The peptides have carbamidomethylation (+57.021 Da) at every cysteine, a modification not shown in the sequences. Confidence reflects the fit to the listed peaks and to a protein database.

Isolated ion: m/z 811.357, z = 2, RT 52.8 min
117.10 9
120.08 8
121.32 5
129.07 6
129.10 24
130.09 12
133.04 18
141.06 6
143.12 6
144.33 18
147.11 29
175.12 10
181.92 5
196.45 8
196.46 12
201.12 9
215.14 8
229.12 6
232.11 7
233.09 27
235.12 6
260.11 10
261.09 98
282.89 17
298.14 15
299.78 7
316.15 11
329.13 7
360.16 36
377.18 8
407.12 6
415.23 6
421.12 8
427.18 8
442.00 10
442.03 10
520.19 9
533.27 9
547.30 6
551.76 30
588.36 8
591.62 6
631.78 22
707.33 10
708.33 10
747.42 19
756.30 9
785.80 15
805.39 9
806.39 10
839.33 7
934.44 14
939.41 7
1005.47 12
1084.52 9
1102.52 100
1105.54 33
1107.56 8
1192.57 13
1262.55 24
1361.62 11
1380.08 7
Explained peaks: y1 at 147.11, y5 at 547.30, y7 at 805.39, y8 at 934.44, y9 at 1005.47, y10 at 1102.52, y10²⁺ at 551.76, y11 at 1262.55, y11²⁺ at 631.78, y12 at 1361.62, b2 at 261.09, b3 at 360.16, b4 at 520.19, y1-H2O at 129.10, y1-NH3 at 130.09, y10-H2O at 1084.52, a2 at 233.09, int TV at 201.12, int EV at 229.12, int VC-CO at 232.11, int VC at 260.11, int PAE at 298.14, int CPA at 329.13, int PAEE at 427.18, imm. C(cam) at 133.04
Possible sequences:
#1 MEVCPAEEEEATVK (0.99)
PTMs: only the fixed ones | Elemental formula: C66H108N16O27S2 | Explained intensity: 61% | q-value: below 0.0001 | From protein: REST corepressor 1 (RCOR1, A0A671YHW7) | Position in protein: 456-469 | Taxon: Sparus aurata | Measured neutral mass: 1620.699 Da | Residues whose order the peaks leave open: M1-E2, E10-V13

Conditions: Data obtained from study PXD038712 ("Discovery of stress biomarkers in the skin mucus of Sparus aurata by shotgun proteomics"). Species: Sparus aurata. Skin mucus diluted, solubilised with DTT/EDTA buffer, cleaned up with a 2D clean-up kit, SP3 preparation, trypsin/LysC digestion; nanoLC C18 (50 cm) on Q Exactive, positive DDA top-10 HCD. Recorded for this sample: material: skin mucus; treatment: hypoxia. Proteins were digested with trypsin. MS/MS acquired on Q Exactive.